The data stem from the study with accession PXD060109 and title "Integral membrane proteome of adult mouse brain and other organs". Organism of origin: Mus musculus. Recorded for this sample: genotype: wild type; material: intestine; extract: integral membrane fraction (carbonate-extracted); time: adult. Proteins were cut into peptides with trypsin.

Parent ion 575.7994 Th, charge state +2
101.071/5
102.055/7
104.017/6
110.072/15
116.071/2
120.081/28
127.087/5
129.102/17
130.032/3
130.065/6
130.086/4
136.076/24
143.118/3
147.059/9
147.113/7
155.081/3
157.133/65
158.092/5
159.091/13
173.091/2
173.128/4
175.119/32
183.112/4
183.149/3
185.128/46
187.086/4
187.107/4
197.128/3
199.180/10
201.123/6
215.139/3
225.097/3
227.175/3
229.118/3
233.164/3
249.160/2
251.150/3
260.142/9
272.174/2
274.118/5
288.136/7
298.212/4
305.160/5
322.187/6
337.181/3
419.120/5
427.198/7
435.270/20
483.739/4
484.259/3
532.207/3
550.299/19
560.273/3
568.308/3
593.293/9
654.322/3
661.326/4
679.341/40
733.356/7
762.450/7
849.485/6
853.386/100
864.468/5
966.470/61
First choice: ALLC[Propionamide]EDLFR (strong, 90%)
Modified residues: propionamide on C4; Molecular formula: C51H83N13O15S; Error: -0.9 ppm; Share of listed intensity explained: 70%; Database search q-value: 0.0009; Protein's organism: Mus musculus; Measured neutral mass: 1149.584 Da; Order taken from the database: A1-L2
Fragment matches: y6 (853.386); a2 (157.133); y7 (966.470); b2 (185.128); y5 (679.341); y1 (175.119); immonium F (120.081); y3 (435.270); y4 (550.299); internal LL-CO (199.180); internal LC[Propionamide]-CO (260.142); y6²⁺ (427.198); internal LC[Propionamide] (288.136); immonium E (102.055); y2 (322.187); internal DL-CO (201.123); y2-NH3 (305.160); y1-NH3 (158.092); internal C[Propionamide]ED (419.120); y7²⁺ (483.739); b3 (298.212); y5-H2O (661.326); internal LL (227.175); internal LC[Propionamide]ED (532.207); internal DL (229.118)